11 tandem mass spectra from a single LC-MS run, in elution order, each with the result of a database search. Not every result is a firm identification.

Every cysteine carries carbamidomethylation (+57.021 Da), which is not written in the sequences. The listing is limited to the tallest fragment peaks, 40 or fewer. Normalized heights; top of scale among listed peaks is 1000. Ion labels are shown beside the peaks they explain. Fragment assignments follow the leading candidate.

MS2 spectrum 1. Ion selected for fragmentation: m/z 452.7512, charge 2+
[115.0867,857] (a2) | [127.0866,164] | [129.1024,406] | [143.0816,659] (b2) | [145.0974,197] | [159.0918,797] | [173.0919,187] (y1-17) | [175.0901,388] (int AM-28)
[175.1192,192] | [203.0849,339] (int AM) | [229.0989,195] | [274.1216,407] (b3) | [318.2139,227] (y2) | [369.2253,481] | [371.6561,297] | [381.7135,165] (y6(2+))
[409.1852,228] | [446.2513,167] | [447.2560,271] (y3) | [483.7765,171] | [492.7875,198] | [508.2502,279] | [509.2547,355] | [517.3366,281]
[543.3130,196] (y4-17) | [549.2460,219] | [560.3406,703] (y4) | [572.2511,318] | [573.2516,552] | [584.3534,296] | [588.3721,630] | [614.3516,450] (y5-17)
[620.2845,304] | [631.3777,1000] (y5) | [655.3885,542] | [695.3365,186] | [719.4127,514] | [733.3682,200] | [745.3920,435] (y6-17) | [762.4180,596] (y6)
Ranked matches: {"AAMALEKK[Carbamyl]": "45%", "AAMALEK[Carbamyl]K": "45%"}
Protein: Ferritin light chain (FTL, P02792) | Protein's organism: Homo sapiens

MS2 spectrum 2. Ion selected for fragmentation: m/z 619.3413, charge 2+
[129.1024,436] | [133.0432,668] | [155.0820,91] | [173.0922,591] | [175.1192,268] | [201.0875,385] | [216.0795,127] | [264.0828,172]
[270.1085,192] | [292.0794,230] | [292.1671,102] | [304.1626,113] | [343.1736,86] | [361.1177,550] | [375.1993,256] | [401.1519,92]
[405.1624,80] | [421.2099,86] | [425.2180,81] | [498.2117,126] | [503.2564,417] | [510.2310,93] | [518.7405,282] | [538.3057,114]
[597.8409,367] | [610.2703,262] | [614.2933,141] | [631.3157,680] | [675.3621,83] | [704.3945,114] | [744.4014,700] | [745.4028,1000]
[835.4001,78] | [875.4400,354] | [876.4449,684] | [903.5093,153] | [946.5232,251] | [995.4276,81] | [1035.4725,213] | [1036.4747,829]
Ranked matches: no confident match

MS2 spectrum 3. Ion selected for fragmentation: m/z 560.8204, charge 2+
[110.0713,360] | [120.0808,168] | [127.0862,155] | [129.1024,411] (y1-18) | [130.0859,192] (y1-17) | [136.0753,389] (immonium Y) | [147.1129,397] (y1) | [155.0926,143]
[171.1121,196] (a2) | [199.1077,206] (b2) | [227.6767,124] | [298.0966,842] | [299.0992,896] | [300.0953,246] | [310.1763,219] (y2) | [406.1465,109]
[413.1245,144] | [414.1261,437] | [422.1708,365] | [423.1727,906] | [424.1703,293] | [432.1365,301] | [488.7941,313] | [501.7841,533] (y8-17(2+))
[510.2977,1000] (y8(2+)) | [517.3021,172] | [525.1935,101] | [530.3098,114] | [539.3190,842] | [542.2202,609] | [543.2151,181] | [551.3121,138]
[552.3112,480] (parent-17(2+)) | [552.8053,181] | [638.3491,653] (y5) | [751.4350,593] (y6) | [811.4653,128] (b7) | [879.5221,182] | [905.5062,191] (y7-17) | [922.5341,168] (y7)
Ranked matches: {"TPK[Carbamyl]ISQLYK": "90%"}
Theoretical neutral mass: 1119.6288 Da | Protein: Myeloid cell nuclear differentiation antigen (MNDA, P41218) | Protein's organism: Homo sapiens

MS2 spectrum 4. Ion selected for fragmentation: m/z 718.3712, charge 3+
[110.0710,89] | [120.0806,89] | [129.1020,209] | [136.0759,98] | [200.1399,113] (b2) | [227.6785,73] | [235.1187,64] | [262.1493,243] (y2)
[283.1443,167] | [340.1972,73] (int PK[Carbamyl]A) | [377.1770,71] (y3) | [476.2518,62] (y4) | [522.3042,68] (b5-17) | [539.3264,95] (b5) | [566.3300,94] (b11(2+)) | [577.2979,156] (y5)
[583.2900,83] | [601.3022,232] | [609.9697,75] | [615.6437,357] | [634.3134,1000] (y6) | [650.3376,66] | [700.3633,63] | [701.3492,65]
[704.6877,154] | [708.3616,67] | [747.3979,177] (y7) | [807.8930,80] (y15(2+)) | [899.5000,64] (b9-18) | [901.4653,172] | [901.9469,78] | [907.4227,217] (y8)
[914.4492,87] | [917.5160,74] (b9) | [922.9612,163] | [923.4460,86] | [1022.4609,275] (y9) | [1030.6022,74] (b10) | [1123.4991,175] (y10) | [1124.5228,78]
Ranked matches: {"AKPK[Carbamyl]APPPSLTDCIGTVDSR": "60%", "AK[Carbamyl]PKAPPPSLTDCIGTVDSR": "25%"}
Protein: Charged multivesicular body protein 5 (CHMP5, Q9NZZ3) | Protein's organism: Homo sapiens

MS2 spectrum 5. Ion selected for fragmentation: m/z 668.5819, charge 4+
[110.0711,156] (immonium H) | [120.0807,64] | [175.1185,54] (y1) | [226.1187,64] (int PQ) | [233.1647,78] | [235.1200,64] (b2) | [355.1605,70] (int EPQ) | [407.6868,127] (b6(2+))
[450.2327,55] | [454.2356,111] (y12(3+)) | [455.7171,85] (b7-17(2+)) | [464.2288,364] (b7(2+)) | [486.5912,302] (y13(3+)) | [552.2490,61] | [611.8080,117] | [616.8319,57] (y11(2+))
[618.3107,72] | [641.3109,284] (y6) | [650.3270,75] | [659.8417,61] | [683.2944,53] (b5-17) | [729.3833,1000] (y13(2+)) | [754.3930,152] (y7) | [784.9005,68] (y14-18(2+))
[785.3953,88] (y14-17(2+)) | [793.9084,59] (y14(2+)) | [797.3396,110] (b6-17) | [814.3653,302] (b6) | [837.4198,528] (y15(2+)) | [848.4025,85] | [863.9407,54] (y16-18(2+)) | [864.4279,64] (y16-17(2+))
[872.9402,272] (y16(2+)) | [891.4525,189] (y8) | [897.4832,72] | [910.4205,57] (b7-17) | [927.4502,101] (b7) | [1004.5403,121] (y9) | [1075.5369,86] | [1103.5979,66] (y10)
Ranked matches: {"HPYK[Carbamyl]MNLASEPQEVLHIGSAHNR": "85%"}
Theoretical neutral mass: 2670.3085 Da | Protein: PDZ and LIM domain protein 1 (PDLIM1, O00151) | Protein's organism: Homo sapiens

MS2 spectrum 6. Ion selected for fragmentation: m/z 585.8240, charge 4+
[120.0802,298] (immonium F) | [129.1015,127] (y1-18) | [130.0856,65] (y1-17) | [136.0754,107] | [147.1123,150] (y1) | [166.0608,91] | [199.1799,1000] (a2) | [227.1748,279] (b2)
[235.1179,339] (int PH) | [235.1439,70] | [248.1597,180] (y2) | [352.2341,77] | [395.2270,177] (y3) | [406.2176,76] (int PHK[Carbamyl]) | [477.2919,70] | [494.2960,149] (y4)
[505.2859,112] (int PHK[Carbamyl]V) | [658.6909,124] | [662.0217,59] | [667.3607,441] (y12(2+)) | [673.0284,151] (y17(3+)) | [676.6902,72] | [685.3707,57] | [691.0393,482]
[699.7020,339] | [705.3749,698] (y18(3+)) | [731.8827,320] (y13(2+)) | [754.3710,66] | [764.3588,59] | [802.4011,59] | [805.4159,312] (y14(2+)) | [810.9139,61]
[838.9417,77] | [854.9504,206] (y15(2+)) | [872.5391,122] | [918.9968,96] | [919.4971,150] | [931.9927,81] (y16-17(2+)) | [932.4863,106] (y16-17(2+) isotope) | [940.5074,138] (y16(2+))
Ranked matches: {"LLPHK[Carbamyl]VFEGNRPTNSIVFTK": "80%"}

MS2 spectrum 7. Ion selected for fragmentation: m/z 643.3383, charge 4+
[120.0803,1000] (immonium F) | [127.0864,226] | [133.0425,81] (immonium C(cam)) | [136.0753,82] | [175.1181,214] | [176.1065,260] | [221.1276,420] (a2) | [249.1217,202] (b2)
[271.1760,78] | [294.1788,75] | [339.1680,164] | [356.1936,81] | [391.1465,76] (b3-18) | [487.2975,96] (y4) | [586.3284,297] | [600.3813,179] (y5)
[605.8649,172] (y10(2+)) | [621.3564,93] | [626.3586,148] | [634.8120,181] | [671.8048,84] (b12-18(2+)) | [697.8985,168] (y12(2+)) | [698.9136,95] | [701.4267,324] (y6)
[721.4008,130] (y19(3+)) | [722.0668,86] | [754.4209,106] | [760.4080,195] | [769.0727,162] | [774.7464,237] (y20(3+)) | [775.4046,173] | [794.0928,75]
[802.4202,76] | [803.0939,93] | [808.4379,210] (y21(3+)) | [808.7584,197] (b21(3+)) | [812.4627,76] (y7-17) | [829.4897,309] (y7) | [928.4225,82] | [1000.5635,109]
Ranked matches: {"FTCTVTHTDLPSPLK[Carbamyl]QTISRPK": "40%"}

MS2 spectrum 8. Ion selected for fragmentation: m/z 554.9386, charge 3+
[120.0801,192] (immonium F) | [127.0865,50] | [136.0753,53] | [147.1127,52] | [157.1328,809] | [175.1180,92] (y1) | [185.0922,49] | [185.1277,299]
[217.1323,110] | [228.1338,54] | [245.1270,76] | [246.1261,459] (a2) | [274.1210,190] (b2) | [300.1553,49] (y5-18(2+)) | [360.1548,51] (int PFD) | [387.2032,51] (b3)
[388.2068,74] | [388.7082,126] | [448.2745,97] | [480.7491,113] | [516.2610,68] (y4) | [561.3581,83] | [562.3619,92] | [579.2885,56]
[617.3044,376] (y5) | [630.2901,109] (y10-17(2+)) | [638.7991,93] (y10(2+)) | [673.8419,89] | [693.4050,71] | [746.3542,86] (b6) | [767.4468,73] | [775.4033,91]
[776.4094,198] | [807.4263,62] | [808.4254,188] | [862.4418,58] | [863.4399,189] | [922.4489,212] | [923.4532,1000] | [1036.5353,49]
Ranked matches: {"CILPFDK[Carbamyl]ETGFHR": "85%"}
Theoretical neutral mass: 1661.7984 Da | Protein: SRA stem-loop-interacting RNA-binding protein, mitochondrial (SLIRP, Q9GZT3) | Protein's organism: Homo sapiens

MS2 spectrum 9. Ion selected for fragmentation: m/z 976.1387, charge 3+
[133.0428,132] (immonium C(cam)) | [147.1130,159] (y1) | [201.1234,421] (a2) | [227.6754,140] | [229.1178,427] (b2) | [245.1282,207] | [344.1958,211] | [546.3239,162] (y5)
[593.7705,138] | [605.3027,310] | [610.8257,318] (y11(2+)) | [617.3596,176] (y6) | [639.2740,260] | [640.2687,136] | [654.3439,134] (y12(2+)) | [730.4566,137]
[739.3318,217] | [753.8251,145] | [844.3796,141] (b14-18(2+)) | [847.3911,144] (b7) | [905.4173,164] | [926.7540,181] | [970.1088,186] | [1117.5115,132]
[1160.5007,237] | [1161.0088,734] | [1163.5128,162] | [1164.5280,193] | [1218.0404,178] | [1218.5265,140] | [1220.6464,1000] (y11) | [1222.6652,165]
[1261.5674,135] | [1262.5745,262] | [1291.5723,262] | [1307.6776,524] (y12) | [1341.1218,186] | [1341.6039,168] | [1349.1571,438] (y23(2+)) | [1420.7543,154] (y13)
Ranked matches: {"VEPSDRYPQCLCLSPTYELALQTGK picked at isotope +1": "85%"}
Theoretical neutral mass: 2924.4048 Da | Protein: ATP-dependent RNA helicase DDX19A (DDX19A, Q9NUU7) | Protein's organism: Homo sapiens

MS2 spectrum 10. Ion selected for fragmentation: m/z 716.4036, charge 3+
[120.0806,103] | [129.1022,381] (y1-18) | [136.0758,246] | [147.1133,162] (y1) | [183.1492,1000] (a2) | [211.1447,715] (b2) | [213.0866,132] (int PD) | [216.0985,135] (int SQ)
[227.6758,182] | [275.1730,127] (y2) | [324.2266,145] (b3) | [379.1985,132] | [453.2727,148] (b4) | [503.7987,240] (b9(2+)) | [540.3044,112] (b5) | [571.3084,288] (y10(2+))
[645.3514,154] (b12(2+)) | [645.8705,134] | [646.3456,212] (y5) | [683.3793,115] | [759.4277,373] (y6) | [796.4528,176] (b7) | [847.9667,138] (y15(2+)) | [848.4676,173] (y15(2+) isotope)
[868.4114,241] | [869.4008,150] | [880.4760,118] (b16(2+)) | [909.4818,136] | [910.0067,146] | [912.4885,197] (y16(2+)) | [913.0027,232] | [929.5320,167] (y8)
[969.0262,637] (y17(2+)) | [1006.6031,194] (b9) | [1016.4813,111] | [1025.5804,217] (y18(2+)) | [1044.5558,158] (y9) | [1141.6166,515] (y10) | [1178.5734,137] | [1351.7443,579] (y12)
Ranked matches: {"PLLESQKPLPDAVLEELQK": "99%"}
Theoretical neutral mass: 2146.1885 Da | Protein: Superkiller complex protein 3 (SKIC3, Q6PGP7) | Protein's organism: Homo sapiens

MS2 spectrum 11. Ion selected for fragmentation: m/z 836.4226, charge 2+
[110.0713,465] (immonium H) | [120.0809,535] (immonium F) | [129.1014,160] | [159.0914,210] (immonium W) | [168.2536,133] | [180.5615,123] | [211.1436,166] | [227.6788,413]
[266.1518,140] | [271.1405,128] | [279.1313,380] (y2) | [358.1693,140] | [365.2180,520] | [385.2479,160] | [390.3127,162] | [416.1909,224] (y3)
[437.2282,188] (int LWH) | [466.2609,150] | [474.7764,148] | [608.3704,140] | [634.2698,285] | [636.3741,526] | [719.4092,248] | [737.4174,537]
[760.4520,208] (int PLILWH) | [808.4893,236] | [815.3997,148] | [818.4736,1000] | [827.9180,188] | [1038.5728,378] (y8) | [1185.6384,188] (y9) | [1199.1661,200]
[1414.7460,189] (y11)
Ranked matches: {"CPTQFPLILWHPY": "90%"}
Theoretical neutral mass: 1670.8279 Da | Protein: Protein Niban 2 (NIBAN2, Q96TA1) | Protein's organism: Homo sapiens | Peptide ends: one end was not made by the enzyme

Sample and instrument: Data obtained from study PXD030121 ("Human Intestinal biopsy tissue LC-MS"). Sample origin: Homo sapiens. Experimental condition: material: colon biopsy tissue; clinical group: severe ulcerative colitis; treatment: none (no infliximab history). Enzyme used for proteolysis: trypsin. Acquired on Orbitrap Exploris 480 with HCD.